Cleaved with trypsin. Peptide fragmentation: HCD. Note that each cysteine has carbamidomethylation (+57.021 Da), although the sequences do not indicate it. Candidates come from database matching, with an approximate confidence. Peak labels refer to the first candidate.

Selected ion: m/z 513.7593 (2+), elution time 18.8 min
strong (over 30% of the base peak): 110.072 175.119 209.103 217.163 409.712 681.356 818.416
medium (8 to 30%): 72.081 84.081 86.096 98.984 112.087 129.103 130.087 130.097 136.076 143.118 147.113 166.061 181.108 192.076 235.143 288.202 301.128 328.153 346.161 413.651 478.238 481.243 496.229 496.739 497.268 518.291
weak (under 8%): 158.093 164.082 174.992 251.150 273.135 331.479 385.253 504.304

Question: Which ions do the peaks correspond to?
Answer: 175.119 [y1 +R] | 518.291 [y4 +TIE] | 681.356 [y5 +Y] | 818.416 [y6 +H] | 409.712 [y6++] | 478.238 [y7++ +H] | 209.103 [b2 +AH] | 346.161 [b3 +H] | 158.093 [y1-NH3] | 328.153 [b3-H2O] | 181.108 [a2] | 273.135 [int HY-CO] | 301.128 [int HY] | 86.096 [immonium L/I] | 110.072 [immonium H] | 112.087 [immonium R-NH3] | 136.076 [immonium Y]

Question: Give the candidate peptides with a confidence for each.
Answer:
  AHHYTIER 95%